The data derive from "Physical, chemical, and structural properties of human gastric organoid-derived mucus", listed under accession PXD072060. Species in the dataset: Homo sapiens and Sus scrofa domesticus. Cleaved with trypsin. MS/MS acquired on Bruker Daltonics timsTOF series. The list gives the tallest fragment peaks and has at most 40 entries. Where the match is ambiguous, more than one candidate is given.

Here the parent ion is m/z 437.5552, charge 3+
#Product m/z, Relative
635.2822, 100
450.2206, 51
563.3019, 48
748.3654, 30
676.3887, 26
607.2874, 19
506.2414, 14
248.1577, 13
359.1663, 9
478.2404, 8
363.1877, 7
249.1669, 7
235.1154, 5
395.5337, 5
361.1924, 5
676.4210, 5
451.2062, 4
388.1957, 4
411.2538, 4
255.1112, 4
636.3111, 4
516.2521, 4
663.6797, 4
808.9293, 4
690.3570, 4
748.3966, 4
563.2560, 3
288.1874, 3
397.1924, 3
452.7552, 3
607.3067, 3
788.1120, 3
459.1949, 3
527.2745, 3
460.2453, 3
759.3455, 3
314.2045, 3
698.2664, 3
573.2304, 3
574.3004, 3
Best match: SRDFEIISDTK (90%)
Formula: C56H91N15O21
Monoisotopic mass: 1309.6514 Da
Mass error: -5.8 ppm
Cleavages seen: 7 of 10
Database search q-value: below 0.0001
Species: Homo sapiens
Measured neutral mass: 1309.644 Da
Order taken from the database: S1-D3, T10-K11
Peak assignments: 248.1577: y2, 359.1663: b3, 363.1877: y3, 450.2206: y4, 478.2404: a4, 506.2414: b4, 563.3019: y5, 607.2874: a5, 635.2822: b5, 676.3887: y6, 748.3654: b6